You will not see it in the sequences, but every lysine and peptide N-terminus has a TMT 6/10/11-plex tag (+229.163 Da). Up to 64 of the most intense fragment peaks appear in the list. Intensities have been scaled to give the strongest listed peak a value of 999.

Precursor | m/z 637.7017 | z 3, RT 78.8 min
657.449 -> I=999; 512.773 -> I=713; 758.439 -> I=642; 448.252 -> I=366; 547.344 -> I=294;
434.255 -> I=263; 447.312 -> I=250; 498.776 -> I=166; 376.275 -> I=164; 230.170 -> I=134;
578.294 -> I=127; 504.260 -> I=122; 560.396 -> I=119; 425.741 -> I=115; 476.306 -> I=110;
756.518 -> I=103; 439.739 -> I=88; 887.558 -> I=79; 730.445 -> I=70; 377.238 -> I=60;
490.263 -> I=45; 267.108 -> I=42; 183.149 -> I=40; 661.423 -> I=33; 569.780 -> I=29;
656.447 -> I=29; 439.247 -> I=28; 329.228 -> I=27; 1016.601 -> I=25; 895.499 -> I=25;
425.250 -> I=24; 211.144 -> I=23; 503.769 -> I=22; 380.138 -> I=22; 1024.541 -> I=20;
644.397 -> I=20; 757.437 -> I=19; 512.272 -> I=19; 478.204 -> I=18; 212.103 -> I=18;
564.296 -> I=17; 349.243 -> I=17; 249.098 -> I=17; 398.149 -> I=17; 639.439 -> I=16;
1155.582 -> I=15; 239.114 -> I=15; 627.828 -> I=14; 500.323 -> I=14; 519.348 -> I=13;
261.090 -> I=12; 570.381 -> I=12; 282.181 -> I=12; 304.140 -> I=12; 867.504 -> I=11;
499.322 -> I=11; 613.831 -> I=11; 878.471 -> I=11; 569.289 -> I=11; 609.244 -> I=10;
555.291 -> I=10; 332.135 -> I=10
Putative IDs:
1. FVAPNHEMVPLAK (99%)
Mods: only the fixed ones
Molecular formula: C83[13C]8H145N19[15N]2O21S
Mass error: -1.1 ppm
Explained intensity: 86%
Bonds covered: 12 of 12
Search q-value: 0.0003
Protein's organism: Drosophila melanogaster
Observed mass: 1910.083 Da
Residues whose order the peaks leave open: none
Fragment annotation:
  183.149 PL-CO internal
  211.144 PL internal
  212.103 PN internal
  230.170 whole tag
  239.114 HE-CO internal
  249.098 HE-H2O internal
  261.090 EM internal
  267.108 HE internal
  282.181 PLA internal
  329.228 y4²⁺
  349.243 a1
  376.275 y1
  377.238 b1
  380.138 HEM-H2O internal
  398.149 HEM internal
  439.247 b6-H2O²⁺
  439.739 b6-NH3²⁺
  447.312 y2
  448.252 b6²⁺
  476.306 b2
  478.204 PNHE internal
  503.769 b7-H2O²⁺
  504.260 b7-NH3²⁺
  512.773 b7²⁺
  519.348 a3
  547.344 b3
  560.396 y3
  569.289 b8-H2O²⁺
  569.780 b8-NH3²⁺
  578.294 b8²⁺
  609.244 PNHEM internal
  627.828 b9²⁺
  639.439 y4-H2O
  644.397 b4
  657.449 y4
  730.445 a5
  756.518 y5
  758.439 b5
  867.504 a6
  878.471 b6-NH3
  887.558 y6
  895.499 b6
  1016.601 y7
  1024.541 b7
  1155.582 b8

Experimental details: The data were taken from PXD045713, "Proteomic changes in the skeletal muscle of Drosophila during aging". Organism of origin: Drosophila melanogaster. Conditions of this sample: run type: fraction series; strain: w1118; material: thorax (skeletal muscle), male; mixed conditions: age 1 week and 8 weeks; fraction: 4. Enzyme used for proteolysis: trypsin. Acquired on Orbitrap Fusion with HCD.